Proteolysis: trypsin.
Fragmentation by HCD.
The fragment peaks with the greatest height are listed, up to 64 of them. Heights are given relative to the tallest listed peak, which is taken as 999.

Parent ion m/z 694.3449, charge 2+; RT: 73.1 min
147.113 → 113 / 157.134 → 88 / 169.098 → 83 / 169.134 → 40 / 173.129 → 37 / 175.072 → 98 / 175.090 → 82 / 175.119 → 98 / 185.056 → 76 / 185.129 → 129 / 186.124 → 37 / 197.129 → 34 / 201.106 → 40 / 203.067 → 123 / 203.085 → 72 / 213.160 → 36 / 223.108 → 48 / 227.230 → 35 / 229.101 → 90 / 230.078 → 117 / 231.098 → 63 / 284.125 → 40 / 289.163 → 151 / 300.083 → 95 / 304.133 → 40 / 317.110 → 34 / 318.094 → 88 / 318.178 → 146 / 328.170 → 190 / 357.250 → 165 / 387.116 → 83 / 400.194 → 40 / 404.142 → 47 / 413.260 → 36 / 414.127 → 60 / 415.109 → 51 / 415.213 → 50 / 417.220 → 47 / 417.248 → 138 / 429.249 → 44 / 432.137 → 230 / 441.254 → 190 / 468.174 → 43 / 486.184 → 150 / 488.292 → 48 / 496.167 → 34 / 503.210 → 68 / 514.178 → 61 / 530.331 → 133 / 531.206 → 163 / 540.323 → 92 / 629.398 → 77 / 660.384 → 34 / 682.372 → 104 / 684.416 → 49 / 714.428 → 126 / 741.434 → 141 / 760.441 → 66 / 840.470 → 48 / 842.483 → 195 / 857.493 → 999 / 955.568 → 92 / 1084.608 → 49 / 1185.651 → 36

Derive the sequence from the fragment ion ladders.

Precursor m/z = 694.3449, charge = 2+, neutral mass = 1386.675 Da.

Here is the y series, read from the C-terminus and starting from water plus a proton (19.018):
y1 147.113: +128.095 = K
y3 318.178: +171.065 = tentatively G + N, order unknown
y4 417.248: +99.070 = V
y5 530.331: +113.083 = L/I
y6 629.398: +99.067 = V
y7 760.441: +131.043 = M
y8 857.493: +97.052 = P
From the last y ion to the whole peptide (MH+): 530.19 = an open gap

For the b series, read from the N-terminus and start from a proton (1.007):
b2 203.067: +202.060 = tentatively A + M, or C + V, or D + S, order unknown
b3 318.094: +115.027 = D
b4 432.137: +114.043 = N
b5 531.206: +99.069 = V

The steps fix [202.060]DNVPMVLV[171.065]K, where a mass stands for residues that they leave open. L = Leu or Ile.

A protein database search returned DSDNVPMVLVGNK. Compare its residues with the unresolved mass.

202.060: DS, 202.059 by calculation
171.065: GN, 171.064 by calculation
Its calculated mass is 1386.681 Da, and the precursor gives 1386.675.

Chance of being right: 90%
Peak annotations: y8 857.493; b4 432.137; int PMVL 441.254; int VPM 328.170; b5 531.206; y3 318.178; y4 417.248; y5 530.331; b2 203.067; int DN 230.078; y1 147.113; a2 175.072; b3-H2O 300.083; int PMVLV 540.323; int PM 229.101; b3 318.094; y6 629.398; b2-H2O 185.056; a5 503.210; y7 760.441; b5-NH3 514.178; b4-H2O 414.127; b4-NH3 415.109; y8-NH3 840.470; a4 404.142; y8²⁺ 429.249; int PM-CO 201.106; int VP-CO 169.134; int VL 213.160; int SDN 317.110; int VP 197.129